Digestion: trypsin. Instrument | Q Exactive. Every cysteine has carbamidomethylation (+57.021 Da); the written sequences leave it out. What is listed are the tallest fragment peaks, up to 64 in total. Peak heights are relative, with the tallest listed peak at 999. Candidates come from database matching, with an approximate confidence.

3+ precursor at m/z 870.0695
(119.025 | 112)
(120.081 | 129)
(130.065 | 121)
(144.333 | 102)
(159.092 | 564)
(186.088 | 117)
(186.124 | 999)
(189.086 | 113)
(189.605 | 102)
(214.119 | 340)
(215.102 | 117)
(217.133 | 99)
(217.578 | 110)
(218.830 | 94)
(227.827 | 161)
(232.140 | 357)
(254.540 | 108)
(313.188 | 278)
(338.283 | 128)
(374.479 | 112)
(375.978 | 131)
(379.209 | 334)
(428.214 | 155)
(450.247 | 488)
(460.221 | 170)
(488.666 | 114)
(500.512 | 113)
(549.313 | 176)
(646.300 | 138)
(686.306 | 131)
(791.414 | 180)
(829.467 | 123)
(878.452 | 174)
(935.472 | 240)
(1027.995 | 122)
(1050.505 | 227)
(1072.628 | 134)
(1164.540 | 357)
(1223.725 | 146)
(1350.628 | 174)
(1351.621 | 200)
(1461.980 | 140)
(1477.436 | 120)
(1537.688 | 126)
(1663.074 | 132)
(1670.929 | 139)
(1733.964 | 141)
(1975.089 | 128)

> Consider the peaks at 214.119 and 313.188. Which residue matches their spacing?
The spacing of 99.069 matches valine (V), whose residue mass is 99.068.

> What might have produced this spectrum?
NVVDGQPFTNWWDNGSNQVAFGR - almost certain

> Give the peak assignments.
imm. F = 120.081; imm. W = 159.092; internal GQ = 186.088; a2 = 186.124; b2 = 214.119; internal VD = 215.102; y2 = 232.140; b3 = 313.188; y3 = 379.209; b4 = 428.214; y4 = 450.247; internal PFTN = 460.221; y5 = 549.313; internal PFTNW = 646.300; y7 = 791.414; y8 = 878.452; y9 = 935.472; y11 = 1164.540; y12 = 1350.628; y12+i = 1351.621